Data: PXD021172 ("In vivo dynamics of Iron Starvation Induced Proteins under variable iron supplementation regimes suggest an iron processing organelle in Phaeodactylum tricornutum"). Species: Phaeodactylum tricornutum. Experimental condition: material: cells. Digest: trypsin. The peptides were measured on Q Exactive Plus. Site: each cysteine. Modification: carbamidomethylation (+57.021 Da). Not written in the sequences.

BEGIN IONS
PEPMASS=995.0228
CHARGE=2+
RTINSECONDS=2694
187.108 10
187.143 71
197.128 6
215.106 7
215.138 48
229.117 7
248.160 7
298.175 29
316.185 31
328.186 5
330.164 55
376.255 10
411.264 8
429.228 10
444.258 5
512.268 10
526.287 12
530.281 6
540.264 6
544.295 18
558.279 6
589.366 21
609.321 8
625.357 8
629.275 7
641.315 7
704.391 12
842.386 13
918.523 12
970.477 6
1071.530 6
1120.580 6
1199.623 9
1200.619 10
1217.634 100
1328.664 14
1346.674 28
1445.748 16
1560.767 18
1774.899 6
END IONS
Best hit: TITLDVEPSDTIDNVKTK, firm, 99%
Mods: none
Elemental formula: C85H145N21O33
Calculated mass: 1988.0314 Da
Precursor mass error: -0.2 ppm
Explained intensity: 85%
Bond coverage: 12 of 17
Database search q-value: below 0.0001
Stretches of unproven order: T1-I2, S9-D10, T11-I12, N14-V15, T17-K18
Annotated peaks:
187.143 → a2
197.128 → b2-H2O
215.138 → b2
229.117 → internal LD
248.160 → y2
298.175 → b3-H2O
316.185 → b3
328.186 → internal LDV
330.164 → internal TLD
376.255 → y3
526.287 → b5-H2O
544.295 → b5
589.366 → y5
609.321 → y11 2+
625.357 → b6-H2O
629.275 → internal PSDTID
704.391 → y6
918.523 → y8
1120.580 → y10
1199.623 → y11-H2O
1200.619 → y11-H2O iso1
1217.634 → y11
1328.664 → y12-H2O
1346.674 → y12
1445.748 → y13
1560.767 → y14
1774.899 → y16